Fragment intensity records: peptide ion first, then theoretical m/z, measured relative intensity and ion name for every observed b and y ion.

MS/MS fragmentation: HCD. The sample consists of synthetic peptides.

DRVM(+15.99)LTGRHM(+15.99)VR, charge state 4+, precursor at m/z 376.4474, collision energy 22
175.119 = 2 y1
186.106 = 1 b3 2+
211.115 = 1 y3 2+
257.806 = 1 y6 3+
259.623 = 22 b4 2+
272.135 = 10 b2
274.187 = 1 y2
279.644 = 1 y4 2+
291.489 = 8 y7 3+
316.165 = 2 b5 2+
329.184 = 3 y8 3+
357.695 = 3 y5 2+
361.522 = 2 b9 3+
366.689 = 11 b6 2+
371.204 = 45 b3
378.195 = 4 y9 3+
386.206 = 61 y6 2+
410.534 = 1 b10 3+
411.218 = 6 y10 3+
421.223 = 2 y3
436.730 = 100 y7 2+
463.252 = 2 y11 3+
473.250 = 1 b8 2+
493.272 = 60 y8 2+
518.239 = 33 b4
541.780 = 1 b9 2+
558.282 = 1 y4
566.789 = 4 y9 2+
616.324 = 1 y10 2+
631.323 = 5 b5

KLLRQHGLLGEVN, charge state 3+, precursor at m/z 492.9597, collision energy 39
133.061 = 100 y1
232.129 = 6 y2
242.186 = 2 b2
355.270 = 1 b3
388.748 = 4 b6 2+
417.259 = 40 b7 2+
473.801 = 42 b8 2+
511.371 = 3 b4
530.343 = 12 b9 2+
558.854 = 16 b10 2+
623.375 = 13 b11 2+
639.430 = 2 b5
672.909 = 1 b12 2+
776.489 = 4 b6
833.510 = 4 b7
946.594 = 3 b8
1059.679 = 1 b9
1116.700 = 1 b10

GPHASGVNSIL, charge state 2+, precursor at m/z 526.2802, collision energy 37
132.102 = 23 y1
155.081 = 2 b2
245.186 = 15 y2
292.140 = 24 b3
303.653 = 3 b7 2+
360.675 = 10 b8 2+
363.178 = 31 b4
404.191 = 14 b9 2+
450.210 = 22 b5
507.231 = 24 b6
606.299 = 78 b7
720.342 = 51 b8
807.374 = 100 b9
920.458 = 6 b10

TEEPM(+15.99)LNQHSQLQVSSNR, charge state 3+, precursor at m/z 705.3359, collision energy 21
231.098 = 23 b2
360.140 = 23 b3
463.226 = 6 y4
562.294 = 3 y5
578.297 = 2 y10 2+
642.326 = 4 y11 2+
656.285 = 2 b11 2+
690.353 = 4 y6
699.348 = 32 y12 2+
712.827 = 3 b12 2+
717.312 = 2 b6
755.890 = 7 y13 2+
776.857 = 3 b13 2+
803.437 = 2 y7
829.407 = 4 y14 2+
877.934 = 100 y15 2+
942.455 = 34 y16 2+
1006.976 = 2 y17 2+
1018.528 = 2 y9

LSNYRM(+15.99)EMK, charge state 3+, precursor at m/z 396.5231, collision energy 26
147.113 = 7 y1
201.123 = 3 b2
278.153 = 12 y2
437.202 = 3 y6 2+
494.223 = 18 y7 2+
537.739 = 100 y8 2+
554.231 = 1 y4
873.396 = 1 y6

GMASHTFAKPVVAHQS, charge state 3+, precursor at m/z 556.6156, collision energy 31
106.050 = 1 y1
189.069 = 43 b2
234.108 = 29 y2
260.106 = 13 b3
347.138 = 4 b4
369.201 = 74 y7 2+
371.167 = 39 y3
433.248 = 5 y8 2+
442.204 = 23 y4
484.197 = 15 b5
514.753 = 8 b10 2+
541.273 = 52 y5
564.287 = 3 b11 2+
585.245 = 24 b6
592.825 = 14 y11 2+
640.341 = 23 y6
649.340 = 8 b13 2+
661.354 = 14 y12 2+
704.870 = 16 y13 2+
717.869 = 30 b14 2+
732.313 = 26 b7
737.394 = 100 y7
740.389 = 37 y14 2+
803.350 = 67 b8
865.489 = 5 y8
931.445 = 19 b9
936.526 = 5 y9
1083.595 = 7 y10
1184.642 = 7 y11

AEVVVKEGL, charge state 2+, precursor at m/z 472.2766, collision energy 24
132.102 = 2 y1
189.123 = 2 y2
201.087 = 100 b2
273.168 = 1 y5 2+
300.155 = 45 b3
318.166 = 2 y3
322.703 = 3 y6 2+
372.237 = 26 y7 2+
399.224 = 14 b4
406.729 = 1 b8 2+
436.758 = 2 y8 2+
446.261 = 24 y4
498.292 = 3 b5
545.329 = 72 y5
626.387 = 2 b6
644.398 = 83 y6
743.466 = 79 y7
755.430 = 2 b7
812.451 = 2 b8
872.509 = 1 y8

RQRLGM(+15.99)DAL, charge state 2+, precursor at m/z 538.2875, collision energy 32
132.102 = 9 y1
203.139 = 6 y2
277.680 = 2 b4 2+
285.167 = 3 b2
306.190 = 2 b5 2+
318.166 = 1 y3
379.708 = 3 b6 2+
437.222 = 100 b7 2+
472.740 = 8 b8 2+
611.374 = 1 b5
791.408 = 1 y7
919.467 = 2 y8

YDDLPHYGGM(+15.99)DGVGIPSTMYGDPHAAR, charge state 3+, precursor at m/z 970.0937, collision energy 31
175.119 = 11 y1
246.156 = 4 y2
276.156 = 4 y5 2+
279.098 = 3 b2
317.193 = 3 y3
394.124 = 15 b3
507.209 = 3 b4
509.232 = 2 y9 2+
551.305 = 100 y5
559.756 = 2 y10 2+
603.272 = 4 y11 2+
651.798 = 32 y12 2+
666.332 = 3 y6
669.259 = 7 b12 2+
718.793 = 3 b13 2+
723.353 = 17 y7
741.320 = 5 b6
747.304 = 8 b14 2+
886.417 = 25 y8
904.384 = 8 b7
1017.457 = 12 y9
1118.505 = 9 y10
1205.537 = 12 y11
1280.489 = 3 b11
1302.590 = 86 y12
1337.510 = 7 b12
1436.579 = 7 b13
1472.695 = 7 y14
1493.600 = 16 b14
1606.684 = 13 b15